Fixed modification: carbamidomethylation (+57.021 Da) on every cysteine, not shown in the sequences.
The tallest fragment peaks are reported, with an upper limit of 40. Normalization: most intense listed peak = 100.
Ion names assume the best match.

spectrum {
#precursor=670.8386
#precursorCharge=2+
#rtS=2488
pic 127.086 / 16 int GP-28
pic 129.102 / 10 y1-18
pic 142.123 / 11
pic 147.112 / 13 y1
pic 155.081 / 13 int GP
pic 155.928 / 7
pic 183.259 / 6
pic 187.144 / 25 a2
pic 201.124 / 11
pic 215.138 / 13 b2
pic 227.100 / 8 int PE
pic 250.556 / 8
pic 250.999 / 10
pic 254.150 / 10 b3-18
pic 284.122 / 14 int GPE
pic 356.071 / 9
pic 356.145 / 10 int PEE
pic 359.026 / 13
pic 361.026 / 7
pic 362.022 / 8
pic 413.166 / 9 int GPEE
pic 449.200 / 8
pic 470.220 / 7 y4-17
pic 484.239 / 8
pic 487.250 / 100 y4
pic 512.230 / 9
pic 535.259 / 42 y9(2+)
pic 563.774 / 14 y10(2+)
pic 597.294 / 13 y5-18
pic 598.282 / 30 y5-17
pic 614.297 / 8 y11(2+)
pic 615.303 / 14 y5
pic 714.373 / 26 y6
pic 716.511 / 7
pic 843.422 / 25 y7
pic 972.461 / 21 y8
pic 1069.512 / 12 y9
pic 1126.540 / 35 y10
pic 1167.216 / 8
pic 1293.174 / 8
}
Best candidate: LTGPEEVQPNEK
Match probability: 99%
Other candidates: none found
Theoretical neutral mass: 1339.6620 Da
Mass error: +0.5 ppm
Intensity explained: 78%
Cleavages seen: 9 of 11
From protein: Lipoprotein (BATR1942_13120, A0ABN3ZBV2)
Position in protein: 39-50
Taxon: Bacillus atrophaeus

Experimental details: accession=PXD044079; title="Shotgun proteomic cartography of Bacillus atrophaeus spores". Sample source (organism): Bacillus atrophaeus ATCC 9372. The proteins underwent trypsin digestion. MS instrument: Q Exactive HF.